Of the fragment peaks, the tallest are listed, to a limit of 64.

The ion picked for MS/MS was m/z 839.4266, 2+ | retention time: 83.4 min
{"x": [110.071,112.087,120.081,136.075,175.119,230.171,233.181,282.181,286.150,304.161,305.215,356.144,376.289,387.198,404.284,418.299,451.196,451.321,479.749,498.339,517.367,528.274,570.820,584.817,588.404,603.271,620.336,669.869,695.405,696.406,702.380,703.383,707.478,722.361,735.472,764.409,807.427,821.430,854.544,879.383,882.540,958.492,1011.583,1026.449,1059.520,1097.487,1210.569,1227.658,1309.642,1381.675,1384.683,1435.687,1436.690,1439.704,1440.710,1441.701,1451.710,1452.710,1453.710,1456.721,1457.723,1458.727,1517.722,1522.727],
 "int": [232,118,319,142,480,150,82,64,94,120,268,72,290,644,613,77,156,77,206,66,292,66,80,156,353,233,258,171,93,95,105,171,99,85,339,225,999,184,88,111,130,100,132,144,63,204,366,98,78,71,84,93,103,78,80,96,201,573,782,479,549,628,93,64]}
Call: (tmtpro)-VLAFFETDM(ox)ER
Confidence in the match: 99%
Modified residues: a TMTpro tag on the N-terminus and oxidation on M9; Elemental formula: C69[13C]7H117N15[15N]2O23S; Monoisotopic mass: 1676.8404 Da; Precursor error: -1.1 ppm; Cleavages seen: 9 of 10; From protein: KIF-binding protein (KIFBP, Q96EK5); Measured neutral mass: 1676.839 Da
Ions assigned: imm(R-NH3) = 112.087; imm(F) = 120.081; y1 = 175.119; y2-H2O = 286.150; y2 = 304.161; cleaved tag = 305.215; a1 = 376.289; y3-CH4SO = 387.198; b1 = 404.284; y3 = 451.196; b2 = 517.367; b3 = 588.404; y5-CH4SO = 603.271; a4 = 707.478; b4 = 735.472; precursor-CH4SO^2+ = 807.427; a5 = 854.544; y7-CH4SO = 879.383; b5 = 882.540; b6 = 1011.583; y8-CH4SO = 1026.449; y9-CH4SO = 1097.487; y10-CH4SO = 1210.569; b8 = 1227.658

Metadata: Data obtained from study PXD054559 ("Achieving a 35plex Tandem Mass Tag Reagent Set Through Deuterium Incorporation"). Species of origin: Homo sapiens. Conditions of this sample: material: cells. The protein sample was treated with trypsin for digestion. Spectra were acquired by HCD fragmentation.